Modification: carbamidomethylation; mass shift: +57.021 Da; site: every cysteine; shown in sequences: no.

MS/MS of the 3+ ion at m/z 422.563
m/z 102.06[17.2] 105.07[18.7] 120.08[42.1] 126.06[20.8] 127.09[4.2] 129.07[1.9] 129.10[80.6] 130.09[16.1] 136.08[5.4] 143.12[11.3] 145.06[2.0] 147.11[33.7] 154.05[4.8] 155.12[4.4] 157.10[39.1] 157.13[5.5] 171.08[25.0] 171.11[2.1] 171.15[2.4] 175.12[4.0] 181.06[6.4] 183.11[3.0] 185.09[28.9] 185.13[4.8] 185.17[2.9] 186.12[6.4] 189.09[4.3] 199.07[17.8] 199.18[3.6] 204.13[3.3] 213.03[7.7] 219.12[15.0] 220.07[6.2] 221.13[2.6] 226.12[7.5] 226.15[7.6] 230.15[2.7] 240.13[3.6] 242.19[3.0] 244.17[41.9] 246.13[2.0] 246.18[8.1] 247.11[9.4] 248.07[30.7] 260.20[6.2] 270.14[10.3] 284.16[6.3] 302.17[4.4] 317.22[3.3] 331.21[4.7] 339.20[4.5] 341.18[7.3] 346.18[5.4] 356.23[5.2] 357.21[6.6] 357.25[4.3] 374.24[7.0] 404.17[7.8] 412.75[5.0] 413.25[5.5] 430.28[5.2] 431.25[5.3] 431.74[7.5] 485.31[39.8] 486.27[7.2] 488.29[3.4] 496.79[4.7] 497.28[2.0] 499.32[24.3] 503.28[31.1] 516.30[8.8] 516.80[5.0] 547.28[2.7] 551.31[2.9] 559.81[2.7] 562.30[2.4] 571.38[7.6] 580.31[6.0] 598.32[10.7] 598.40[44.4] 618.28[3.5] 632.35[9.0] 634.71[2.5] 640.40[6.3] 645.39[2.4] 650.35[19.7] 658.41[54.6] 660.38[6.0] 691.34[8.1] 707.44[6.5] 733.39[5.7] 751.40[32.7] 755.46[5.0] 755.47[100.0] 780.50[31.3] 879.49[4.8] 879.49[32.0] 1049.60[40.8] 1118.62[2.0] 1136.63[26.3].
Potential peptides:
#1 ESGLKTFEQVK, very strong
Modifications: none
Explained intensity: 36%
Backbone bonds with an ion: 10 of 10
Protein: Long-chain-fatty-acid--CoA ligase 5 (ACSL5, Q9ULC5)
Location: 629-639
Species: Homo sapiens
Precursor neutral mass: 1264.667 Da
Order taken from the database: none
Peak annotations:
- a1, 102.06
- imm F, 120.08
- y1-H2O, 129.10
- y1-NH3, 130.09
- y1, 147.11
- a2, 189.09
- b2-H2O, 199.07
- y2, 246.18
- y3-H2O, 356.23
- y3-NH3, 357.21
- y3, 374.24
- y7-H2O²⁺, 431.25
- y8²⁺, 496.79
- y4, 503.28
- y9-H2O²⁺, 516.30
- y10-H2O²⁺, 559.81
- b6-H2O, 598.32
- y5, 650.35
- y6-H2O, 733.39
- y6, 751.40
- y7, 879.49
- y9, 1049.60
- y10-H2O, 1118.62
- y10, 1136.63

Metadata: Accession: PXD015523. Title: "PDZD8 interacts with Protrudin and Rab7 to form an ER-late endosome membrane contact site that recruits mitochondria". Species sampled: Homo sapiens. Conditions of this sample: strain: HCT116; material: cells; treatment: DSP crosslinking; extract: immunoprecipitation, on-bead tryptic digest. The peptides come from proteins digested with trypsin. Measurements were performed with Q Exactive Plus as the instrument. Peaks come from MaxQuant's processed lists, in which most multiply charged fragments are given as 1+.